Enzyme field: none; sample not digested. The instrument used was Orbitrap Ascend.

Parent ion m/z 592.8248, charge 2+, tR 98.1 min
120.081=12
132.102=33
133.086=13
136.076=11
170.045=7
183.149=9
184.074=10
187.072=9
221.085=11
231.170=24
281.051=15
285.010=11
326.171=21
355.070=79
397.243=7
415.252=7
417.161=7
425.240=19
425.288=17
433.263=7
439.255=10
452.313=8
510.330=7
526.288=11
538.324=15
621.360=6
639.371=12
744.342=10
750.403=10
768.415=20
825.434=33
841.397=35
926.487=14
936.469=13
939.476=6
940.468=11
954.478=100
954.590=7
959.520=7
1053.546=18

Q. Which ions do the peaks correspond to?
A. y1 +I = 132.102 | y2 +V = 231.170 | b4 = 439.255 | b5 +V = 538.324 | b6 +T = 639.371 | b7 +E = 768.415 | b8 +G = 825.434 | b9 +E = 954.478 | b10 +V = 1053.546 | b6-H2O = 621.360 | b7-H2O = 750.403 | b9-H2O = 936.469 | a2 = 183.149 | a5 = 510.330 | a9 = 926.487 | EG internal = 187.072 | PID internal = 326.171 | TEGE internal = 417.161 | PIDV internal = 425.240 | PIDVT internal = 526.288

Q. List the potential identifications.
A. LPIDVTEGEVI (98%)

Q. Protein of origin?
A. Polypyrimidine tract-binding protein 1 (PTBP1, P26599), residues 66 to 76.

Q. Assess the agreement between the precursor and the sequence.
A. Calculated m/z: 592.8241; error: +1.2 ppm.